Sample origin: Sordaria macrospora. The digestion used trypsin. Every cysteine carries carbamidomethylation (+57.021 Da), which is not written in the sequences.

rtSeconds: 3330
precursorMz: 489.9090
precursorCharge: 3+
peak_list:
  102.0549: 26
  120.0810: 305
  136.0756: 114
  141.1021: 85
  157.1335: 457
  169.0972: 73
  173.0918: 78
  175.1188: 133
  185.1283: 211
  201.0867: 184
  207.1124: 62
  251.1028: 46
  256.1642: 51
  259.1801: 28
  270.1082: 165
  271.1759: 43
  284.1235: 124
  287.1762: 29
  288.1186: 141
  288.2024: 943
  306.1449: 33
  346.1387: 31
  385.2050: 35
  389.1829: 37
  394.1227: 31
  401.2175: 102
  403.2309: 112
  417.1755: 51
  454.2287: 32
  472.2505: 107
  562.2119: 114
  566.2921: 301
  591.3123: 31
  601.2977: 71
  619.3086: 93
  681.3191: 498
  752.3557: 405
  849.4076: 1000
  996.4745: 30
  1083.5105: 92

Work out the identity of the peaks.
y1 = 175.1188; y2 = 288.2024; y3 = 403.2309; y4 = 566.2921; y5 = 681.3191; y6 = 752.3557; y7 = 849.4076; y8 = 996.4745; y9 = 1083.5105; b2 = 185.1283; b3 = 256.1642; b4 = 385.2050; b6 = 619.3086; y2-NH3 = 271.1759; b5-H2O = 454.2287; b6-H2O = 601.2977; a2 = 157.1335; a6 = 591.3123; int. PA-CO = 141.1021; int. PA = 169.0972; int. AE-CO = 173.0918; int. AE = 201.0867; int. AES-H2O = 270.1082; int. PAD = 284.1235; int. AES = 288.1186; int. DYD = 394.1227; int. PADYD = 562.2119; E immonium = 102.0549; F immonium = 120.0810; Y immonium = 136.0756

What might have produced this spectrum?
{"ALAESFPADYDIR": 0.99}

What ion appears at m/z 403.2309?
The ion observed at m/z 403.2309 is y3. It represents the last 3 residues (DIR), charge 1+.

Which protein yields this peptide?
Pentafunctional AROM polypeptide (SMACR_02366, A0A8S8ZL03), residues 1440 to 1452.

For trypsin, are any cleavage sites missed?
No missed sites.

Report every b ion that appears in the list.
b2, b3, b4 and b6.